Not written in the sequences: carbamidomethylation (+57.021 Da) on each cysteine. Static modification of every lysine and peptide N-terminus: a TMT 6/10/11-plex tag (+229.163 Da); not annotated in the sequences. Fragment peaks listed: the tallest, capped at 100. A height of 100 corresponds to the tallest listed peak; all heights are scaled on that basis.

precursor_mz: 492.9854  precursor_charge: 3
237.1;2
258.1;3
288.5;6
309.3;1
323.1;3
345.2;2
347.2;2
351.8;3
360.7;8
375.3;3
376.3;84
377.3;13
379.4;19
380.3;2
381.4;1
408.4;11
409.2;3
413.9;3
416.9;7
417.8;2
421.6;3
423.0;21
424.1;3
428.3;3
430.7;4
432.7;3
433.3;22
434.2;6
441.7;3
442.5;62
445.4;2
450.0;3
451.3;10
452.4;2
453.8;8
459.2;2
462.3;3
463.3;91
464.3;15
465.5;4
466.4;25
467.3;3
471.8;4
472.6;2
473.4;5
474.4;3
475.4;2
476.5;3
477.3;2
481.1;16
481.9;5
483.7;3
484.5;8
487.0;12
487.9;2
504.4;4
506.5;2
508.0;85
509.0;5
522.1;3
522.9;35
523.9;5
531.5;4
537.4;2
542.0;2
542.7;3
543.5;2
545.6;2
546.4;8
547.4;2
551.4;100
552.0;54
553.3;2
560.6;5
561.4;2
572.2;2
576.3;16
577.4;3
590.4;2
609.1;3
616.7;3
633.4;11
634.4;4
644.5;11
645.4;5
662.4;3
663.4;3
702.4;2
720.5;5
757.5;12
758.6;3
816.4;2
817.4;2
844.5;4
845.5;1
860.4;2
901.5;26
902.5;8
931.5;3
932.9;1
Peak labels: y1+ +K (376.3) | y2+ +S (463.3) | y3+ +I (576.3) | y4+ +G (633.4) | y5+ +S (720.5) | y5++ (360.7) | b4+ (644.5) | b5+ +I (757.5) | b5++ (379.4) | b6+ +S (844.5) | b6++ (423.0) | b7+ +G (901.5) | b7++ (451.3) | b8++ +I (508.0) | b9++ +S (551.4) | y6-H2O++ (408.4) | b7-H2O++ (442.5) | precursor-H2O+++ (487.0) | y1+ isotope (377.3) | y2+ isotope (464.3) | y3+ isotope (577.4) | y4+ isotope (634.4) | b4+ isotope (645.4) | b5+ isotope (758.6) | b6+ isotope (845.5) | b7+ isotope (902.5)
Assignment: STIIISGISK - 0.99
Modifications: only the fixed ones; Chemical formula: C61[13C]8H123N13[15N]2O19; Error: +1.0 ppm; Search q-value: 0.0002; Protein match: C2 domain-containing protein 2 (C2CD2, Q9Y426); Taxon: Homo sapiens; Precursor neutral mass: 1475.934 Da

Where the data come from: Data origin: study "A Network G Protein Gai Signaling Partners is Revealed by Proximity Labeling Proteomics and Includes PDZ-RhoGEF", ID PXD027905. Sample species: Homo sapiens. Proteins were proteolysed with trypsin. Fragmentation: CID; instrument: Orbitrap Fusion. Expect fragment mass errors of up to 0.5 m/z.